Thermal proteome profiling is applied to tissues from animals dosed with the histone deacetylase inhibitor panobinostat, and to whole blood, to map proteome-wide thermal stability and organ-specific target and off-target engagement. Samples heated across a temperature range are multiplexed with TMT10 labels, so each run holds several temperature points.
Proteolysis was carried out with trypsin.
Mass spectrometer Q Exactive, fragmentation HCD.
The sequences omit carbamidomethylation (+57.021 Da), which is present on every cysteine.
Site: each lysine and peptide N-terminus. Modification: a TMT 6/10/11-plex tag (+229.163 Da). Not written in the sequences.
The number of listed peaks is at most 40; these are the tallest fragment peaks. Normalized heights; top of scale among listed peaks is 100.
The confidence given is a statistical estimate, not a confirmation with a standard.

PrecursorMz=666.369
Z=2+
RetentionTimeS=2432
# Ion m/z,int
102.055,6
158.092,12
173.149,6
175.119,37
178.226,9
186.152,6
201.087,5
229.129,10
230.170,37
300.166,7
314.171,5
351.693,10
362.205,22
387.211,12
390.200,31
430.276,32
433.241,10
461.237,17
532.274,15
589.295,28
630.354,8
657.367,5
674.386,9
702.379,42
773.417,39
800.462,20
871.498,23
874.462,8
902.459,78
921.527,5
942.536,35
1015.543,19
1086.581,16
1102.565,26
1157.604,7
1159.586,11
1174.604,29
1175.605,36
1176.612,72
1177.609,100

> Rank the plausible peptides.
CAAGLAELAAR (0.99)

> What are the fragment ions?
902.459: b7; 702.379: b5; 773.417: b6; 175.119: y1; 230.170: cleaved tag; 942.536: y10; 430.276: y4; 390.200: b1; 589.295: b4; 871.498: y9; 362.205: a1; 800.462: y8; 1015.543: b8; 461.237: b2; 1086.581: b9; 532.274: b3; 158.092: y1-NH3; 433.241: a2; 229.129: y2-NH3; 674.386: a5; 630.354: y6; 874.462: a7; 300.166: y3-NH3; 102.055: imm(E); 657.367: precursor-H2O++; 314.171: internal LAE; 201.087: internal AE

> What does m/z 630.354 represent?
You are looking at y6 at m/z 630.354, which corresponds to the last 6 residues (AELAAR), charge 1+.

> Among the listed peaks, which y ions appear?
y1, y4, y6, y8, y9 and y10.

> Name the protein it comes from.
COP9 signalosome complex subunit 1 (Gps1, P97834), residues 231 to 241.